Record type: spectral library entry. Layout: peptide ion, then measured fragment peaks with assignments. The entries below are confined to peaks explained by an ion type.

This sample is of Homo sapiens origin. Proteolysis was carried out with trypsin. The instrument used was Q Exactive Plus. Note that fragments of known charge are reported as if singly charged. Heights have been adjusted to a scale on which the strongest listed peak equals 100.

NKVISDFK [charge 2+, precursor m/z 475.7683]
120.081 | 100 [imm F]
129.102 | 89 [y1-H2O]
130.086 | 13 [y1-NH3]
147.113 | 32 [y1]
226.119 | 30 [b2-NH3]
243.145 | 30 [b2]
276.169 | 7 [y2-H2O]
294.181 | 80 [y2]
324.204 | 5 [b3-H2O]
342.212 | 32 [b3]
496.240 | 19 [y4]
591.309 | 25 [y5-H2O]
609.324 | 54 [y5]
640.331 | 7 [b6-NH3]
657.354 | 20 [b6]
708.392 | 76 [y6]
836.486 | 7 [y7]
Probability: 99%

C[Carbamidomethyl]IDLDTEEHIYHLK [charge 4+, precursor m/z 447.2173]
102.055 | 9 [imm E]
110.071 | 19 [imm H]
129.102 | 16 [y1-H2O]
130.086 | 10 [y1-NH3]
133.043 | 19 [a1]
147.112 | 23 [y1]
201.124 | 37 [ID-CO internal]
203.102 | 7 [TE-CO internal]
229.119 | 5 [ID internal]
231.097 | 7 [TE internal]
246.126 | 74 [a2]
251.150 | 5 [HI internal]
260.196 | 18 [y2]
274.121 | 26 [b2]
371.137 | 6 [b3-H2O]
389.148 | 100 [b3]
397.256 | 11 [y3]
414.212 | 8 [HIY internal]
474.237 | 10 [a4]
502.232 | 22 [b4]
560.319 | 25 [y4]
617.258 | 12 [b5]
673.402 | 22 [y5]
810.459 | 22 [y6]
921.492 | 26 [y7-H2O]
939.504 | 34 [y7]
1050.536 | 41 [y8-H2O]
1068.545 | 30 [y8]
1151.583 | 17 [y9-H2O]
1169.593 | 91 [y9]
1266.609 | 59 [y10-H2O]
1284.619 | 46 [y10]
1379.691 | 5 [y11-H2O]
1494.720 | 9 [y12-H2O]
Probability: 99%